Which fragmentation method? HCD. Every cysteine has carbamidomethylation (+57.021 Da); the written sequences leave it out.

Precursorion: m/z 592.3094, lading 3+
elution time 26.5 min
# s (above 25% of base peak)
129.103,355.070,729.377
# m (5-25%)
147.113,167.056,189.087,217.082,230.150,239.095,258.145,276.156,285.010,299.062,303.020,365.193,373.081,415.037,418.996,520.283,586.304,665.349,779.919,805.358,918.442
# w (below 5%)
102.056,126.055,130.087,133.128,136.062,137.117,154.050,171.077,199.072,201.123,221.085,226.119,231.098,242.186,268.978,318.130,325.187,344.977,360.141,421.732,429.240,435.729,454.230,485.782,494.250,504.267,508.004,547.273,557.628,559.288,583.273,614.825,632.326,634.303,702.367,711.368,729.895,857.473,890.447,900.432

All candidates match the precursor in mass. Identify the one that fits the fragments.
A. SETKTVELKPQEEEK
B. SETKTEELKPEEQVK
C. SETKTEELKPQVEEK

C = SETKTEELKPQVEEK.

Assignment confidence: high
Peaks accounted for: 129.103 is y1-H2O, 729.377 is y6, 779.919 is y13^2, 665.349 is y11^2, 189.087 is a2, 217.082 is b2, 365.193 is y6^2, 520.283 is y13^3, 276.156 is y2, 147.113 is y1, 918.442 is b8, 258.145 is y2-H2O, 586.304 is prec-H2O^3, 805.358 is b7, 102.056 is imm. E, 454.230 is int. PQVE, 485.782 is y8^2, 130.087 is y1-NH3, 504.267 is y4, 429.240 is y7^2, 360.141 is int. TEE, 900.432 is b8-H2O, 583.273 is int. PQVEE, 614.825 is y10^2, 857.473 is y7, 318.130 is b3, 547.273 is b5, 890.447 is a8, 325.187 is int. PQV, 632.326 is y5, 199.072 is b2-H2O, 711.368 is y6-H2O